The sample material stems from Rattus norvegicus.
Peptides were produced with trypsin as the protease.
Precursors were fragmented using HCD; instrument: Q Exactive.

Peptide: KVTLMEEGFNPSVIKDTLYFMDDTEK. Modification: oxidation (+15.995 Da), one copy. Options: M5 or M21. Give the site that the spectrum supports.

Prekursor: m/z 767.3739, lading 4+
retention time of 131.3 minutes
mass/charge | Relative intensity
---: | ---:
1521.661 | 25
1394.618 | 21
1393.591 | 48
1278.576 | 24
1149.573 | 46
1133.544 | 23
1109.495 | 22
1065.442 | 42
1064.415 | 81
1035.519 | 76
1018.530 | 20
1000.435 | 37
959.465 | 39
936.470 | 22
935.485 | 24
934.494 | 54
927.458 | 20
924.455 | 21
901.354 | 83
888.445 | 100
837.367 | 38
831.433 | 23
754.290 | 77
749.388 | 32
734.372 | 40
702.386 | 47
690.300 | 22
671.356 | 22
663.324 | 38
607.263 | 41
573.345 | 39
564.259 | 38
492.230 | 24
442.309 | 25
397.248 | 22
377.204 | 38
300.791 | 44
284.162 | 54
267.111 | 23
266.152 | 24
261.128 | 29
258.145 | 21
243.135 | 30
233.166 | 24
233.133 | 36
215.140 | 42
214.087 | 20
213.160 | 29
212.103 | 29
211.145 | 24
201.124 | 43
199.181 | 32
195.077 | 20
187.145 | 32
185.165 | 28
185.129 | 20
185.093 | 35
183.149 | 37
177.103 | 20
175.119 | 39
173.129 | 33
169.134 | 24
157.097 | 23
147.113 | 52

The position is M21, as in KVTLMEEGFNPSVIKDTLYFM(+15.99)DDTEK. With the modification on M21 there is a fit to b8 at 888.445, y7 at 901.354 and y8 at 1064.415; with it on M5 there is not.

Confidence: high
Annotation:
- 888.45: b8
- 901.35: y7
- 1064.42: y8
- 754.29: y6
- 1035.52: b9
- 284.16: int(PSV)
- 147.11: y1
- 1393.59: y11
- 702.39: b6
- 1149.57: b10
- 201.12: int(VT)
- 215.14: int(TL)
- 607.26: y5
- 573.35: b5
- 959.47: y16(2+)
- 377.20: y3
- 837.37: y7-CH4SO
- 185.09: int(PS)
- 173.13: int(VT-CO)
- 187.15: int(TL-CO)
- 212.10: int(NP)
- 213.16: int(VI)
- 185.17: int(VI-CO)
- 1521.66: y12
- 442.31: b4
- 492.23: y4
- 266.15: int(PSV-H2O)
- 211.15: b2-NH3
- 1278.58: y10
- 157.10: int(PS-CO)
- 831.43: b7
- 690.30: y6-CH4SO
- 397.25: int(PSVI)
- 936.47: b17-H2O(2+)
- 258.15: y2-H2O
- 927.46: y16-CH4SO(2+)